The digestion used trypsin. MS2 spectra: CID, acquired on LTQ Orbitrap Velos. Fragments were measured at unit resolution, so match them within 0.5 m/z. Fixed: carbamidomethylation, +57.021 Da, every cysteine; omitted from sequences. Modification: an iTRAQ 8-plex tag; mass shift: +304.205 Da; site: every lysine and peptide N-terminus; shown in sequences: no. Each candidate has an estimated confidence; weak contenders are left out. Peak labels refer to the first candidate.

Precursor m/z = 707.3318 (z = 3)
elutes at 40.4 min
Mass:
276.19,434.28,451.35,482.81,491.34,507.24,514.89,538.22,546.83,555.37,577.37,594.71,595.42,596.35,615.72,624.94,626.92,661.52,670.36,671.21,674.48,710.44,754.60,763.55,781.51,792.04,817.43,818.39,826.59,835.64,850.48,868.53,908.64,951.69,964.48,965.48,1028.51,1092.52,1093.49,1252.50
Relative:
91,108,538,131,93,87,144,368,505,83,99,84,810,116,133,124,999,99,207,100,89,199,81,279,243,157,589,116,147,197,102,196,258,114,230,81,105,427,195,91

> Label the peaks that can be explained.
y1 = 451.35; y3 = 595.42; y4 = 710.44; y5 = 781.51; y6 = 868.53; y7 = 1028.51; y7²⁺ = 514.89; b2 = 507.24; b4 = 817.43; b5 = 964.48; b5²⁺ = 482.81; b6 = 1092.52; b6²⁺ = 546.83; b7 = 1252.50; b7²⁺ = 626.92; b11²⁺ = 792.04; b12²⁺ = 835.64; y1-NH3 = 434.28; y3-H2O = 577.37; y6-H2O = 850.48; b8-H2O²⁺ = 661.52; b12-H2O²⁺ = 826.59; y2 or b6-H2O²⁺ = 538.22; b3 or b8²⁺ = 670.36; b10²⁺ or y5-H2O = 763.55; y3 isotope = 596.35; b4 isotope = 818.39; b5 isotope = 965.48; b6 isotope = 1093.49

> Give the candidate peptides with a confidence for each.
SDYM[+15.9949]FQCSADGSK
Conf.: confident, 99%